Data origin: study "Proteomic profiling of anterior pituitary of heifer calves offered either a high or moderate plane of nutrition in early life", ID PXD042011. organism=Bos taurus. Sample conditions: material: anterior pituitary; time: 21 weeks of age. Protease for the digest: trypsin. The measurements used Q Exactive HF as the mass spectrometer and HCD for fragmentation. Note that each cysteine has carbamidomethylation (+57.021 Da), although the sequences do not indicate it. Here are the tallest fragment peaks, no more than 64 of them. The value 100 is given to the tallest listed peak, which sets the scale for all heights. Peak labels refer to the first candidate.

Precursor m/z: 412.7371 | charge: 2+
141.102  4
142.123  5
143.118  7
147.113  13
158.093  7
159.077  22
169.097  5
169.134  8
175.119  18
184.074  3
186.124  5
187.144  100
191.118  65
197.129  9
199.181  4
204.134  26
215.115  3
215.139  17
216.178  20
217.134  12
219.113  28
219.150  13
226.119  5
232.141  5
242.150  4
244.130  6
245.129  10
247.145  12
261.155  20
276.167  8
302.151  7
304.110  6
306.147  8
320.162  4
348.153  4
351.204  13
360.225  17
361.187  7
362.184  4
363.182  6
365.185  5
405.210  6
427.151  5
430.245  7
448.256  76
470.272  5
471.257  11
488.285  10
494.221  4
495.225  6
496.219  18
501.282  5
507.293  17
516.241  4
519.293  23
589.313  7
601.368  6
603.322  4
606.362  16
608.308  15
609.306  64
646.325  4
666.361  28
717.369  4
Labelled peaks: 191.12 a(2)+, 219.11 b(2)+, 261.16 y(2)+, 507.29 y(4)+, 360.23 y(3)+, 606.36 y(5)+, 147.11 y(1)+, 361.19 internal FVN, 244.13 y(2)-NH3+
Peptide matches:
1. AFVFVNK (confidence 99%)
Elemental formula: C41H61N9O9
Theoretical neutral mass: 823.4592 Da
Error: +0.5 ppm
Backbone bonds with an ion: 5 of 6
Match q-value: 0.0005
Protein: Spartin (SPART, A0JNJ3)
Protein positions: 23-29
Organism: Bos taurus
Observed mass: 823.460 Da
Stretches of unproven order: A1-F2
Probable second peptide in the scan: SAFAPFGK/2 at m/z 412.72, with 159.08 b(2)+, 204.13 y(2)+, 306.15 b(3)+, 351.20 y(3)+, 448.26 y(4)+, 519.29 y(5)+, 666.36 y(6)+